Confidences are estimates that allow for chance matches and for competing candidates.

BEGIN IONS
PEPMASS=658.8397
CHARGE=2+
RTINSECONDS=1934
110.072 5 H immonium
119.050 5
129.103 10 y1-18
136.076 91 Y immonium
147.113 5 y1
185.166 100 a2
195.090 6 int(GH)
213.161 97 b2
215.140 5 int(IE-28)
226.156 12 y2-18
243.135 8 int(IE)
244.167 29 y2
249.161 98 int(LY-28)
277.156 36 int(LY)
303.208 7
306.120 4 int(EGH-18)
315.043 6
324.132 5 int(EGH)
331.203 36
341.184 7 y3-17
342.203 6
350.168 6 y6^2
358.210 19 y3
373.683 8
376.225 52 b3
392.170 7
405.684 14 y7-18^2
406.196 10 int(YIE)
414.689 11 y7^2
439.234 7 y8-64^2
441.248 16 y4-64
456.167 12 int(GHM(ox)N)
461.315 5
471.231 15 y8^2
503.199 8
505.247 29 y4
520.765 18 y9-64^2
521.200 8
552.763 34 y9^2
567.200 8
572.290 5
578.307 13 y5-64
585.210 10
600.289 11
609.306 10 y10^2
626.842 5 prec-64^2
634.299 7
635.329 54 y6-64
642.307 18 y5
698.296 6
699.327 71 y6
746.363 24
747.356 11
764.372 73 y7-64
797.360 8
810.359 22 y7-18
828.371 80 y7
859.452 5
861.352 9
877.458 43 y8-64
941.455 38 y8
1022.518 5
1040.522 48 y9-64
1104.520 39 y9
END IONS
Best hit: VLYIEGHM(ox)NPK, probability 0.99
Mods: oxidation on M8
Monoisotopic mass: 1315.6595 Da
Precursor mass error: +4.1 ppm
Explained intensity: 86%
Cleavages seen: 10 of 10
Taxon: Homo sapiens
Order taken from the database: none

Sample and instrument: The biological material was derived from Homo sapiens. Fragmentation type: HCD.